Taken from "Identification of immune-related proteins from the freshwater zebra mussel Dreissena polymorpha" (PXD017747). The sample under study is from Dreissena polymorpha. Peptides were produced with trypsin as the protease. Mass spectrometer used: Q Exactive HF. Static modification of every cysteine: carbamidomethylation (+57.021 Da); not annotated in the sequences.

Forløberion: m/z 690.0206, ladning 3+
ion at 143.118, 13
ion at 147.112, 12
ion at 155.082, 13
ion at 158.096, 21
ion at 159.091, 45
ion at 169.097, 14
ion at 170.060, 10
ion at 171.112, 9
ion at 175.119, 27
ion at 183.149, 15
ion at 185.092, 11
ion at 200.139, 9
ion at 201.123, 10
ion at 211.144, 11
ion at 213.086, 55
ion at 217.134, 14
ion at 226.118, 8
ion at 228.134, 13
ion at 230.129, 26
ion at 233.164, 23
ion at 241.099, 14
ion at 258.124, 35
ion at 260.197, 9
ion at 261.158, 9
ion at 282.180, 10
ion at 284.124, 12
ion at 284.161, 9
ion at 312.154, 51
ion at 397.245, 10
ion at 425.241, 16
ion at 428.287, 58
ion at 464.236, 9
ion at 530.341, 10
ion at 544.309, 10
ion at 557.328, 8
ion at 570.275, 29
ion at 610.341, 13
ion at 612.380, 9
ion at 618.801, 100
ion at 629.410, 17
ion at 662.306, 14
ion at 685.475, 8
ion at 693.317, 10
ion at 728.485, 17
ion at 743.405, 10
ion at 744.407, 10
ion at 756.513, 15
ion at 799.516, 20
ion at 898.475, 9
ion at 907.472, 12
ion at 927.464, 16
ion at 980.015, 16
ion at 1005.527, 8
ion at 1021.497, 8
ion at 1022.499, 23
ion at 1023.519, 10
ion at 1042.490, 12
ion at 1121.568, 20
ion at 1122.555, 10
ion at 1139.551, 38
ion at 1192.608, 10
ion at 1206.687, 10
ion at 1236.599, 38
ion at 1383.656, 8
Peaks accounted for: y1 at 175.119, a2 at 233.164, b2 at 261.158, PDV internal at 312.154, PDVL internal at 425.241, y8^2 at 464.236, y10^2 at 570.275, y5 at 610.341, y11^2 at 618.801, y8 at 927.464, y9 at 1042.490, y10 at 1139.551, y11 at 1236.599, y12 at 1383.656
Ranking:
#1 LFPDVLFPPDSTEHQGLR - 90%
Modified residues: none
Molecular formula: C95H142N24O28
Monoisotopic mass: 2067.0425 Da
Error: -1.2 ppm
Source protein: Stress-activated protein kinase JNK (DPMN_032733, A0A9D4RIJ2)
Protein's organism: Dreissena polymorpha